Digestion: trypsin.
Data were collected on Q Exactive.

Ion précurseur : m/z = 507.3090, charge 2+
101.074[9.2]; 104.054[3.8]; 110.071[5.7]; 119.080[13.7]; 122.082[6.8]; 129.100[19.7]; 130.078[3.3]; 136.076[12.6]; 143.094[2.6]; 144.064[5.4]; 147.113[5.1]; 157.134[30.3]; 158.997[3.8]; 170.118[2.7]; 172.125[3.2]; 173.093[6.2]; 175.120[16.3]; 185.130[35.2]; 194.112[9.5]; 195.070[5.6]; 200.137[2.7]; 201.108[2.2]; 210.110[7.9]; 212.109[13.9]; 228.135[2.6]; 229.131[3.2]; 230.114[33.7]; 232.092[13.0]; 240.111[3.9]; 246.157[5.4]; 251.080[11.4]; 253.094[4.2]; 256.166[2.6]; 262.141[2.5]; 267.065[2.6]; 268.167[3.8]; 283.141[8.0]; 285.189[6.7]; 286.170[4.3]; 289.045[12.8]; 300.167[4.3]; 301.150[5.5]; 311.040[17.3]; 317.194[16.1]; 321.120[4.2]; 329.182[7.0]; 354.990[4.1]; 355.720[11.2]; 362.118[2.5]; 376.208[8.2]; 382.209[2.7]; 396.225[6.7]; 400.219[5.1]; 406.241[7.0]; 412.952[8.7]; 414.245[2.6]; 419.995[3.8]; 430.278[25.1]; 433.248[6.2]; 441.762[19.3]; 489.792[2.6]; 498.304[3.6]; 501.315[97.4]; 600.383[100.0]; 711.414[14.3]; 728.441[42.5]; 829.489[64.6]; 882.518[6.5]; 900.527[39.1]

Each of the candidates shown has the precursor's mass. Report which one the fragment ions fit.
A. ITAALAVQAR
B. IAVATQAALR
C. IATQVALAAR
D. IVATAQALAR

Pick C, IATQVALAAR.

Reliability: firm
Peak identities:
m/z 175.120: y1
m/z 246.157: y2
m/z 317.194: y3
m/z 430.278: y4
m/z 501.315: y5
m/z 600.383: y6
m/z 728.441: y7
m/z 829.489: y8
m/z 900.527: y9
m/z 185.130: b2
m/z 229.131: y2-NH3
m/z 300.167: y3-NH3
m/z 711.414: y7-NH3
m/z 406.241: y8-H2O^2+
m/z 882.518: y9-H2O
m/z 441.762: y9-H2O^2+
m/z 268.167: b3-H2O
m/z 396.225: b4-H2O
m/z 157.134: a2
m/z 498.304: p-H2O^2+
m/z 173.093: int(AT)
m/z 228.135: int(QV)
m/z 230.114: int(TQ)
m/z 256.166: int(ALA)
m/z 283.141: int(ATQ-H2O)
m/z 301.150: int(ATQ)
m/z 329.182: int(TQV)
m/z 400.219: int(ATQV)